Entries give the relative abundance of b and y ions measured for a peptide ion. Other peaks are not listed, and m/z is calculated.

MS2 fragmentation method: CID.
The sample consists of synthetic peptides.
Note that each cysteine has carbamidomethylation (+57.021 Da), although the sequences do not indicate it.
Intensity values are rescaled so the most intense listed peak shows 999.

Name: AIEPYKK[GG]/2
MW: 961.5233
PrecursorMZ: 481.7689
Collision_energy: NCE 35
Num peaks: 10
185.128 310 b2
261.156 30 y1
314.171 240 b3
325.187 20 y4^2+
389.251 160 y2
446.250 10 y6^2+
552.314 20 y3
649.367 999 y4
702.382 10 b6
778.409 350 y5

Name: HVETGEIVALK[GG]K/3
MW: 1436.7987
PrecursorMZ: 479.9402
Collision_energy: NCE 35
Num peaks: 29
147.113 40 y1
237.135 20 b2
262.627 20 b5^2+
287.190 70 y4^2+
327.148 40 b6^2+
336.724 350 y5^2+
366.177 30 b3
383.690 290 b7^2+
389.251 240 y2
393.266 100 y6^2+
433.224 749 b8^2+
457.787 70 y7^2+
467.225 110 b4
468.743 430 b9^2+
502.335 659 y3
524.246 40 b5
525.285 60 b10^2+
536.822 10 y9^2+
573.372 999 y4
601.343 50 y10^2+
646.354 50 b11^2+
650.877 20 y11^2+
653.289 500 b6
672.440 320 y5
766.373 719 b7
785.524 30 y6
865.441 70 b8
936.479 40 b9
1049.563 20 b10

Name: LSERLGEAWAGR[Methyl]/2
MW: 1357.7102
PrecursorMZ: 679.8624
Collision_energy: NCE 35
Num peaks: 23
246.156 30 y2
317.193 70 y3
330.166 20 b3
437.233 20 y8^2+
486.267 250 b4
503.272 180 y4
515.283 999 y9^2+
521.769 30 b9^2+
557.288 90 b10^2+
574.310 759 y5
579.804 140 y10^2+
585.799 30 b11^2+
599.351 70 b5
623.320 80 y11^2+
656.373 170 b6
703.352 90 y6
760.374 639 y7
785.415 579 b7
856.452 180 b8
873.458 699 y8
1042.532 210 b9
1113.569 220 b10
1170.590 440 b11

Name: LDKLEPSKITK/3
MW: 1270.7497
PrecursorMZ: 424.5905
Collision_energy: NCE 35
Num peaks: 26
147.113 50 y1
229.118 160 b2
245.173 30 y4^2+
248.160 30 y2
300.174 50 b5^2+
337.216 869 y6^2+
348.700 280 b6^2+
357.213 90 b3
361.245 120 y3
392.216 70 b7^2+
401.737 40 y7^2+
456.263 20 b8^2+
458.279 210 y8^2+
470.297 70 b4
489.340 90 y4
512.805 200 b9^2+
522.327 709 y9^2+
563.329 180 b10^2+
576.372 100 y5
579.840 999 y10^2+
599.340 460 b5
673.424 290 y6
783.425 20 b7
802.467 30 y7
911.520 20 b8
915.551 50 y8

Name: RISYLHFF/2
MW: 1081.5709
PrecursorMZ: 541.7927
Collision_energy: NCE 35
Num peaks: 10
166.086 10 y1
313.155 200 y2
363.684 20 y5^2+
385.719 999 b6^2+
450.214 80 y3
459.253 519 b7^2+
463.742 30 y7^2+
520.288 30 b4
633.372 320 b5
770.431 390 b6

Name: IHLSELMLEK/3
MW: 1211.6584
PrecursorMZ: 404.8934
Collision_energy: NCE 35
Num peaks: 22
147.113 40 y1
195.123 30 y3^2+
251.150 30 b2
260.644 400 y4^2+
276.155 120 y2
290.658 160 b5^2+
317.186 470 y5^2+
347.200 639 b6^2+
364.234 30 b3
381.707 20 y6^2+
389.239 999 y3
412.720 240 b7^2+
451.266 40 b4
469.262 140 b8^2+
481.765 20 y8^2+
520.280 879 y4
533.784 90 b9^2+
550.294 50 y9^2+
580.309 430 b5
633.364 120 y5
693.393 450 b6
824.433 50 b7

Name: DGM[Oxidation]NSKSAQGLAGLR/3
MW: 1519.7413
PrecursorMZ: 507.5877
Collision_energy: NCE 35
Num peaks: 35
173.056 22 b2
175.119 67 y1
208.634 34 y4^2+
265.176 56 y5^2+
288.203 56 y2
293.687 67 y6^2+
320.091 67 b3
325.134 22 b6^2+
345.224 730 y3
357.716 191 y7^2+
368.650 56 b7^2+
393.235 79 y8^2+
404.169 168 b8^2+
416.262 999 y4
434.134 101 b4
436.751 112 y9^2+
468.198 595 b9^2+
496.709 393 b10^2+
521.166 79 b5
529.346 202 y5
544.315 651 y11^2+
553.251 348 b11^2+
586.367 876 y6
588.769 651 b12^2+
601.336 618 y12^2+
617.280 112 b13^2+
649.261 67 b6
673.822 34 b14^2+
674.854 123 y13^2+
703.364 56 y14^2+
714.426 225 y7
736.293 34 b7
807.330 157 b8
935.389 34 b9
992.410 34 b10

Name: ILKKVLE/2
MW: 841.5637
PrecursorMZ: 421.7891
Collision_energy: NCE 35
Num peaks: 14
148.060 90 y1
227.175 170 b2
242.186 60 b4^2+
261.145 60 y2
308.705 40 y5^2+
348.263 100 b6^2+
355.270 30 b3
365.247 330 y6^2+
483.365 20 b4
488.308 120 y4
582.434 110 b5
616.403 999 y5
695.518 160 b6
729.487 200 y6

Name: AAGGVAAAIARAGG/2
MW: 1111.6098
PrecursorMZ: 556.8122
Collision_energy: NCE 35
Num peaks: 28
204.098 110 y3
257.124 70 b4
343.701 30 y8^2+
356.193 360 b5
360.199 599 y4
379.219 10 y9^2+
427.230 320 b6
428.754 70 y10^2+
431.236 609 y5
455.267 609 b11^2+
457.264 70 y11^2+
485.775 150 y12^2+
490.785 490 b12^2+
498.267 360 b7
519.296 719 b13^2+
521.294 230 y13^2+
544.320 330 y6
569.304 280 b8
615.357 539 y7
682.388 470 b9
686.394 509 y8
753.425 599 b10
757.432 999 y9
856.500 60 y10
909.526 519 b11
913.521 40 y11
970.543 40 y12
980.564 50 b12

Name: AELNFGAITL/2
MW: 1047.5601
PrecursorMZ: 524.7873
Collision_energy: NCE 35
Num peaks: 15
201.087 157 b2
233.150 784 y2
314.171 118 b3
346.234 646 y3
417.271 216 y4
428.214 568 b4
474.292 999 y5
575.282 999 b5
621.361 901 y6
632.304 118 b6
703.341 842 b7
735.404 216 y7
816.425 901 b8
848.488 39 y8
917.473 646 b9

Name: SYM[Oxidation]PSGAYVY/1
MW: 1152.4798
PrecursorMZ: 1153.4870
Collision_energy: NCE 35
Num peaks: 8
398.138 10 b3
582.223 10 b5
639.244 20 b6
710.281 180 b7
756.356 509 y7
873.345 350 b8
903.392 180 y8
972.413 999 b9

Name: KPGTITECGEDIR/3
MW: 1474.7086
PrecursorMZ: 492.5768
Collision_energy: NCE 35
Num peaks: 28
175.119 50 y1
226.155 30 b2
266.640 10 y4^2+
288.203 440 y2
295.151 70 y5^2+
299.682 40 b6^2+
364.203 140 b7^2+
375.166 599 y6^2+
384.224 60 b4
403.230 310 y3
439.687 100 y7^2+
444.218 609 b8^2+
472.729 100 b9^2+
497.308 100 b5
532.273 200 y4
537.250 90 b10^2+
546.753 70 y9^2+
589.294 999 y5
594.764 679 b11^2+
598.356 210 b6
625.788 40 y11^2+
651.306 20 b12^2+
674.314 30 y12^2+
727.398 380 b7
749.325 400 y6
878.367 50 y7
887.429 70 b8
944.451 20 b9

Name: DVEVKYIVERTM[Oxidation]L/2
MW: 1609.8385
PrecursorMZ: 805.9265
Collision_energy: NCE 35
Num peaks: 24
344.145 258 b3
380.185 34 y3
443.214 155 b4
536.286 155 y4
571.309 34 b5
584.823 155 y9^2+
616.338 52 b10^2+
634.358 190 y10^2+
665.329 224 y5
666.862 103 b11^2+
698.879 69 y11^2+
734.372 224 b6
740.379 172 b12^2+
748.413 276 y12^2+
764.397 500 y6
847.456 138 b7
877.481 517 y7
946.524 86 b8
1040.544 999 y8
1075.567 69 b9
1168.639 310 y9
1231.668 86 b10
1267.708 34 y10
1332.716 34 b11